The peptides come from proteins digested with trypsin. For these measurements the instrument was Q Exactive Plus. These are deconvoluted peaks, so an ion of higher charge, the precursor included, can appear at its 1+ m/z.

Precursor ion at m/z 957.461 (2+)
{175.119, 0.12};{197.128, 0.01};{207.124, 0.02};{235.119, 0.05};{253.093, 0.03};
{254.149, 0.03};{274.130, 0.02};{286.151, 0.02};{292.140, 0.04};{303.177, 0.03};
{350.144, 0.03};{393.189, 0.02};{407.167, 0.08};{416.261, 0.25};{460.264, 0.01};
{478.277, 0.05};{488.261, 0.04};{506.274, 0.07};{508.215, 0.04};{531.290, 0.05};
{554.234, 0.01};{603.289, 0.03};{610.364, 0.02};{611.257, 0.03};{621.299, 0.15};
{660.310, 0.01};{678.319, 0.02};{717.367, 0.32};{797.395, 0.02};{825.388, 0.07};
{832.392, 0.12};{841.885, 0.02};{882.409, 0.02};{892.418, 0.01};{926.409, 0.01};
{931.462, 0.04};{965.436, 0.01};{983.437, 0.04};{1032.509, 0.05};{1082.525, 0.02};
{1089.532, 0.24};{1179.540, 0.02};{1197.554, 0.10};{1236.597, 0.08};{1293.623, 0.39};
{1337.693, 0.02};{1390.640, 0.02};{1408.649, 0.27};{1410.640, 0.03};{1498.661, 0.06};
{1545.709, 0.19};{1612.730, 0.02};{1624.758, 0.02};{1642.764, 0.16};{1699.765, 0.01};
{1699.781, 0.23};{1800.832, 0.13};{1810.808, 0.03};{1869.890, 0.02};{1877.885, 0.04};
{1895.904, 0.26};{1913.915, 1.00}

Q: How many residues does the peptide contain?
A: 17 amino acid residues.

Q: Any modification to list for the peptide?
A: Negative.

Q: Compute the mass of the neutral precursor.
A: It comes to 1912.907 Da, via (m/z − 1.00728) × 2.

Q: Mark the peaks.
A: y1 175.12, b2-H2O 197.13, internal-PH-CO 207.12, internal-PH 235.12, internal-HD 253.09, b3-H2O 254.15, y2-NH3 286.15, internal-GPH 292.14, y2 303.18, internal-PHD 350.14, internal-TGPH 393.19, internal-GPHD 407.17, y3 416.26, a5 478.28, b5-H2O 488.26, b5 506.27, y4 531.29, internal-PHDGF 554.23, b6-H2O 603.29, internal-PHDGFG 611.26, b6 621.30, b7-H2O 660.31, b7 678.32, y5 717.37, a8 797.40, b8 825.39, y6 832.39, y15-NH3++ 841.89, b9 882.41, y7 931.46, y8 1032.51, b11 1082.53, y9 1089.53, b12-H2O 1179.54, b12 1197.55, y10 1236.60, y11 1293.62, y12-H2O 1390.64, y12 1408.65, b14 1498.66, y13 1545.71, y14-H2O 1624.76, y14 1642.76, y15 1699.78, y16 1800.83, prec 1913.92

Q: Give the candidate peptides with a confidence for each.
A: LTGPHDGFGTVDWDLQR (0.99)

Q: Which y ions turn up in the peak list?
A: y1, y2, y3, y4, y5, y6, y7, y8, y9, y10, y11, y12, y13, y14, y15 and y16.

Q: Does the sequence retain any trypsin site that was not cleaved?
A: It has none.

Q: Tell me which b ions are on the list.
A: b5, b6, b7, b8, b9, b11, b12 and b14.

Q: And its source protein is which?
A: Fructose-1,6-bisphosphate aldolase/phosphatase (fbp, A0A060HR72), residues 301 to 317.